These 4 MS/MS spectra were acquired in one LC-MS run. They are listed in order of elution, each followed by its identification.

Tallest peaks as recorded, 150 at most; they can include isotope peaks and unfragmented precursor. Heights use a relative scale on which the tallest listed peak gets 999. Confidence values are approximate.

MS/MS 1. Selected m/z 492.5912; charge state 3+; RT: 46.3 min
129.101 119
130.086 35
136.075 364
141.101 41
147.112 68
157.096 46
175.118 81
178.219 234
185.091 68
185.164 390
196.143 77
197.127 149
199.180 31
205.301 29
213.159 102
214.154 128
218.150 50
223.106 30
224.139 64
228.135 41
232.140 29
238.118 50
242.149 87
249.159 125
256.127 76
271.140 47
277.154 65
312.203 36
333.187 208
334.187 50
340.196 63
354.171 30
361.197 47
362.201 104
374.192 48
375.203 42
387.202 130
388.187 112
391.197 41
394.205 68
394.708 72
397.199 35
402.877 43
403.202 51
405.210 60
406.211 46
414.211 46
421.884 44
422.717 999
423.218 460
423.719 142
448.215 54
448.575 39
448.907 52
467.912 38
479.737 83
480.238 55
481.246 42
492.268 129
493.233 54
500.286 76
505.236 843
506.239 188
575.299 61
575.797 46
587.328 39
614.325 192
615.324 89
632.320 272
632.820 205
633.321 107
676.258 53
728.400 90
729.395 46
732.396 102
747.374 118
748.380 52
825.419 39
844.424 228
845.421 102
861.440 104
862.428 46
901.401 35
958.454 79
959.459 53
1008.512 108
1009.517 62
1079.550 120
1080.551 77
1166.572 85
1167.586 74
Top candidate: QLYLNPK[GG]GDSAR
Certainty: 99%
Monoisotopic mass: 1474.7528 Da | Backbone bonds with an ion: 9 of 11
Matched peaks:
175.118 y1
333.187 y3
448.215 y4
505.236 y5
747.374 y6
374.192 y6++
844.424 y7
422.717 y7++
958.454 y8
479.737 y8++
242.149 b2
405.210 b3
729.395 b6
224.139 b2-H2O
387.202 b3-H2O
388.187 b3-NH3
500.286 b4-H2O
614.325 b5-H2O
214.154 a2
228.135 internal LN
249.159 internal LY-CO
277.154 internal LY
312.203 internal PK[GG]-CO
340.196 internal PK[GG]
391.197 internal YLN
136.075 Y immonium
423.218 y7++ iso1
423.719 y7++ iso2
480.238 y8++ iso1
506.239 y5 iso1
615.324 b5-H2O iso1
748.380 y6 iso1
845.421 y7 iso1
959.459 y8 iso1

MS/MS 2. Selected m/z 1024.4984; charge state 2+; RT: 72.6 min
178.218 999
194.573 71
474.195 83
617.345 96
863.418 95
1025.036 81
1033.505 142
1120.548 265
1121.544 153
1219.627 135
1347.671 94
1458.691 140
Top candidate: ASEWVQQVSGLMDGK[GG]GGGK
Certainty: 90%
Monoisotopic mass: 2046.9793 Da | Backbone bonds with an ion: 7 of 18
Matched peaks:
617.345 y6
863.418 y8
1033.505 y10
1120.548 y11
1219.627 y12
1347.671 y13
474.195 b4
1458.691 y14-NH3
1121.544 y11 iso1

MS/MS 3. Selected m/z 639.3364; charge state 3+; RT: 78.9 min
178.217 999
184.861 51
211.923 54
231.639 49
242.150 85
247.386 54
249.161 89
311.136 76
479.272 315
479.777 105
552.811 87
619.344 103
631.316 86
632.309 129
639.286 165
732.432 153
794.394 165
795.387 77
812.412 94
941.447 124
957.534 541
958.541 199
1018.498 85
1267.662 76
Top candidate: QPYFIYFPQIK[GG]TEK
Certainty: 90%
Monoisotopic mass: 1914.9880 Da | Backbone bonds with an ion: 5 of 13
Matched peaks:
619.344 y4
732.432 y5
957.534 y7
479.272 y7++
552.811 y8++
1267.662 y9
812.412 b6
631.316 b5-H2O
632.309 b5-NH3
794.394 b6-H2O
795.387 b6-NH3
941.447 b7-H2O
242.150 internal QI
479.777 y7++ iso1
958.541 y7 iso1

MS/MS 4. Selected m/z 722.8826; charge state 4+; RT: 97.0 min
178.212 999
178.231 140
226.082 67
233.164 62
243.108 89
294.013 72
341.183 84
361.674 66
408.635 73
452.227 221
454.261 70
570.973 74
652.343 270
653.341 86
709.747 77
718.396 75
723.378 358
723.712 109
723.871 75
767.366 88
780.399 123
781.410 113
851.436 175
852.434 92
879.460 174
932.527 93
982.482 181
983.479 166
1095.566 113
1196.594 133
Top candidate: QNISPDKIPWSALK[GG]TLMAQSIYGGR
Certainty: 85%
Runners-up: QNISPDK[GG]IPWSALKTLMAQSIYGGR (5%)
Monoisotopic mass: 2887.5014 Da | Backbone bonds with an ion: 8 of 24
Matched peaks under the best match:
452.227 y4
652.343 y6
780.399 y7
851.436 y8
982.482 y9
1095.566 y10
1196.594 y11
243.108 b2
226.082 b2-NH3
879.460 b8-NH3
341.183 internal PDK
653.341 y6 iso1
852.434 y8 iso1
983.479 y9 iso1

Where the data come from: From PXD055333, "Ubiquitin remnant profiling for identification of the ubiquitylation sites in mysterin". Source organism: Homo sapiens. Recorded for this sample: strain: HEK293T; material: cells; genotype: mysterin RING finger mutant (H4014N) overexpression; extract: K-ε-GG ubiquitin remnant peptide enrichment. The peptides result from digestion with trypsin. These are HCD spectra acquired on Orbitrap Fusion Lumos.